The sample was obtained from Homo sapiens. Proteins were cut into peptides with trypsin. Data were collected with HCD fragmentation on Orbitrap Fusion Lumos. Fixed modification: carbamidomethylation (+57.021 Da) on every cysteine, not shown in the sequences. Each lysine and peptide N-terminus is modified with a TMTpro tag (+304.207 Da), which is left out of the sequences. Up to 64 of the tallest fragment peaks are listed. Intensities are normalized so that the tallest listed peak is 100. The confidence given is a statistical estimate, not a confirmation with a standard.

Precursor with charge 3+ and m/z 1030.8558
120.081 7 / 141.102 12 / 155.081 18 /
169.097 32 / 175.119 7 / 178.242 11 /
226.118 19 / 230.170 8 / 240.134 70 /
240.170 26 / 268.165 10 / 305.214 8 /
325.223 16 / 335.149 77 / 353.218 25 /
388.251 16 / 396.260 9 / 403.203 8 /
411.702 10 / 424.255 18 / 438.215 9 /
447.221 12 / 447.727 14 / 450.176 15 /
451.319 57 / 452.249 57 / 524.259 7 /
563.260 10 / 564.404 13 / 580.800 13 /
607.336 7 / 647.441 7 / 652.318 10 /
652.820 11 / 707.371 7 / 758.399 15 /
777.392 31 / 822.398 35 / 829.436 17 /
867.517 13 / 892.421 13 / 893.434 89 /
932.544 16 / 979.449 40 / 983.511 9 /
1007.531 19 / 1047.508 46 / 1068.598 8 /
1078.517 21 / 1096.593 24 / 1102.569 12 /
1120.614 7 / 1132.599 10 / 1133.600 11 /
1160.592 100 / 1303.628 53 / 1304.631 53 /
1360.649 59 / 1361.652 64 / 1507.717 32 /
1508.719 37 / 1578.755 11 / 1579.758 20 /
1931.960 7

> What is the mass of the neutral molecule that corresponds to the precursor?
3089.546 Da [(m/z − 1.00728) × 3].

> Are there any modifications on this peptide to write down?
Yes, record oxidation on M1.

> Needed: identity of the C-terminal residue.
Arginine (R).

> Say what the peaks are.
175.119 = y1, 335.149 = y2, 450.176 = y3, 563.260 = y4, 777.392 = y6, 892.421 = y7, 979.449 = y8, 1078.517 = y9, 1303.628 = y11, 652.318 = y11^2+, 1360.649 = y12, 1507.717 = y13, 1578.755 = y14, 452.249 = b1, 707.371 = b4, 822.398 = b5, 893.434 = b6, 1047.508 = b8, 1160.592 = b9, 758.399 = b5-64, 829.436 = b6-64, 983.511 = b8-64, 1096.593 = b9-64, 424.255 = a1, 1132.599 = a9, 141.102 = AP-28 internal, 155.081 = PG internal, 169.097 = AP internal, 226.118 = PQ internal, 240.134 = PAA internal, 268.165 = PGI internal, 353.218 = IPAA internal, 120.081 = immonium F, 305.214 = whole tag, 652.820 = y11^2+ isotope, 1133.600 = a9 isotope, 1304.631 = y11 isotope, 1361.652 = y12 isotope, 1508.719 = y13 isotope, 1579.758 = y14 isotope

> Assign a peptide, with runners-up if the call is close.
M(+15.99)PGTDAPGIPAALAFGPQVSDTLLDCR
Certainty: secure, 99%
Close rivals: n/a

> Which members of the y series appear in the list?
y1, y2, y3, y4, y6, y7, y8, y9, y11, y12, y13 and y14.